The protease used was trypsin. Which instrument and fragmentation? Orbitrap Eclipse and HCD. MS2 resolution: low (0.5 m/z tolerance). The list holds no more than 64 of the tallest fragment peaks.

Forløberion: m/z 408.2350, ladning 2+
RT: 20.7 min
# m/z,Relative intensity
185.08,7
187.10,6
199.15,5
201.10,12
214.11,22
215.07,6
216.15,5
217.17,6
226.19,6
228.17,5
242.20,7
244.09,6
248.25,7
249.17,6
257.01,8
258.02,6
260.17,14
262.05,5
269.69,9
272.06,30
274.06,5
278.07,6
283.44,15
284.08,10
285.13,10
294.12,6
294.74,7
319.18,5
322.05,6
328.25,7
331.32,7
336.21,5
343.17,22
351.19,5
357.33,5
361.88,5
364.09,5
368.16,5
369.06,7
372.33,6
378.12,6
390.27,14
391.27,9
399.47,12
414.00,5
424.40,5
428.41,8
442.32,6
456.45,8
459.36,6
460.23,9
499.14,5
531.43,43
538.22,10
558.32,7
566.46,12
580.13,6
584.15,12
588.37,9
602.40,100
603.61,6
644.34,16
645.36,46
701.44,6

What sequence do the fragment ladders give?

Neutral mass 814.455 Da (precursor m/z 408.2350, 2+).

y series, read from the C-terminus, starting from water plus a proton (19.018):
y2 260.17: +241.15 = a mass that would fit K/Q + L/I
y3 331.32: +71.15 = A
y4 460.23: +128.91 = E
y5 531.43: +71.20 = A
y6 602.40: +70.97 = A
y7 701.44: +99.04 = V
MH+ exceeds the last y ion by 114.02, corresponding to a gap consistent with N, or G + G

Reading the b ions from the N-terminus, with a proton (1.007) as the start:
b? 214.11: +213.10 = a mass that would fit G + R, or N + V
b? 285.13: +71.02 = A

Result: {114.02}VAAEA{241.15}, incomplete where a mass is shown.

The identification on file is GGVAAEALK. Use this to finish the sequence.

114.02 = GG (calculated 114.043)
241.15 = LK (calculated 241.179)
The whole peptide comes to 814.455 Da, against 814.455 measured.

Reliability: 0.99
Peak annotations: b3 = 214.11, y2-H2O = 242.20, y2 = 260.17, b4 = 285.13, y3 = 331.32, precursor-H2O^2+ = 399.47, y4-H2O = 442.32, y4 = 460.23, y5 = 531.43, b7-H2O = 538.22, y6 = 602.40, y7 = 701.44